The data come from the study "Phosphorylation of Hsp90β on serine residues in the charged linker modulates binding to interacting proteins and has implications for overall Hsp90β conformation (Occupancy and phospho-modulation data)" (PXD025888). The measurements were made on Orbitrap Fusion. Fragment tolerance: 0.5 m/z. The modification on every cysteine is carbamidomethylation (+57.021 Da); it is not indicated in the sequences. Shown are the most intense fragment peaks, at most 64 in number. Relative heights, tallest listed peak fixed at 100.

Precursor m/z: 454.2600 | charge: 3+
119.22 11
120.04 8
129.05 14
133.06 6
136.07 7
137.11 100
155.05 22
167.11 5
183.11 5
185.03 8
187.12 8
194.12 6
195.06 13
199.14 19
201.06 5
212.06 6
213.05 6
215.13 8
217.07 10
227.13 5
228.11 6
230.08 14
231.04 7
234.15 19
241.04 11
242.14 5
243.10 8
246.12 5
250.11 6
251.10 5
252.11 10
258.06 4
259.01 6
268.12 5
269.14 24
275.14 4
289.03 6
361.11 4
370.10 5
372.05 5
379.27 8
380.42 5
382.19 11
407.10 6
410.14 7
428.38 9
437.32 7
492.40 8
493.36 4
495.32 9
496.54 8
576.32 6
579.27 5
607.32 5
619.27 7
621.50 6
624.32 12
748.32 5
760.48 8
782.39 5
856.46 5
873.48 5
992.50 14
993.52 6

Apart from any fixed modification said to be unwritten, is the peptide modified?
Yes. Modification list: a heavy SILAC label on K6 and a heavy SILAC label on K11.

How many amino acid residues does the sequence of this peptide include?
Residue count: 11.

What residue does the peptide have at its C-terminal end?
Lysine (K)

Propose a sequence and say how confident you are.
TQEELK(+8)ELLNK(+8) (confidence 99%)

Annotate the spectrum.
137.11 -> y_1-H2O, 269.14 -> y_2, 155.05 -> y_1, 230.08 -> b_2, 624.32 -> y_5, 382.19 -> y_3, 252.11 -> y_2-NH3, 495.32 -> y_4, 428.38 -> y_7-H2O^2, 760.48 -> y_6, 437.32 -> y_7^2, 213.05 -> b_2-NH3, 212.06 -> b_2-H2O, 607.32 -> y_5-NH3, 873.48 -> y_7

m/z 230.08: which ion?
The ion at m/z 230.08 is b_2, corresponding to the first 2 residues (TQ), charge 1+.

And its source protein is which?
Lysine-specific histone demethylase 1A (KDM1A, O60341), residues 437 to 447.

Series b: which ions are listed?
b2.

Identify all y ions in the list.
y1, y2, y3, y4, y5, y6 and y7.